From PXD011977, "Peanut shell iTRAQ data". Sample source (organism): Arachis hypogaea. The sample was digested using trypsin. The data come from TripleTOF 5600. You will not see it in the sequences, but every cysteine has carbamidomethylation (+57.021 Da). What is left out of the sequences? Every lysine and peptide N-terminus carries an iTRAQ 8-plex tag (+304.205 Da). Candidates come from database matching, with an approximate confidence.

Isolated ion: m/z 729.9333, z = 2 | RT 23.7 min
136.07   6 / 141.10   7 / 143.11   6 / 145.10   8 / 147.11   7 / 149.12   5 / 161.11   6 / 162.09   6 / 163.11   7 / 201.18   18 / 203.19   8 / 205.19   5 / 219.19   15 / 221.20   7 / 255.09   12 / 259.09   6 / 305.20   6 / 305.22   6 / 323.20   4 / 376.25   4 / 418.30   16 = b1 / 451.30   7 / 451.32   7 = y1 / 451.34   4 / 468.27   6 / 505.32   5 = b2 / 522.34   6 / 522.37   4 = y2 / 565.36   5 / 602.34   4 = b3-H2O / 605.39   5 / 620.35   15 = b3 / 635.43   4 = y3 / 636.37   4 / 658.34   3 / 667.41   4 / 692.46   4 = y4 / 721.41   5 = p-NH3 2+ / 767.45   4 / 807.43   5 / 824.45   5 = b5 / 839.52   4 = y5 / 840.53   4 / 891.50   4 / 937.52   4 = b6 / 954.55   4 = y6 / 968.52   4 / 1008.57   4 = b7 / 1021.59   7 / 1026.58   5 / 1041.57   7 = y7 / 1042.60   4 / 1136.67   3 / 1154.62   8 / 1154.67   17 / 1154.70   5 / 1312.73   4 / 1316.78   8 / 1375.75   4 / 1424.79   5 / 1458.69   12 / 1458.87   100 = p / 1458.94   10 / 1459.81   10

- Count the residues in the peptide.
  Residue count: 8.

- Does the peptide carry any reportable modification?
  No.

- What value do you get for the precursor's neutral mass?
  The expression (m/z − 1.00728) × 2 evaluates to 1457.852 Da.

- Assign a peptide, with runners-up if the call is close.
  ISDFGLAK (prob. 90%) or LSDFGLAK (prob. 10%)
The I/L forms fit the peaks equally well.

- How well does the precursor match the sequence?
  We calculate m/z 729.9424, so the error is -12.5 ppm.

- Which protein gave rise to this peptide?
  non-specific serine/threonine protein kinase (Ahy_B08g093661, A0A444Y6P6), residues 830 to 837; it is shared, with other genes numbering 161.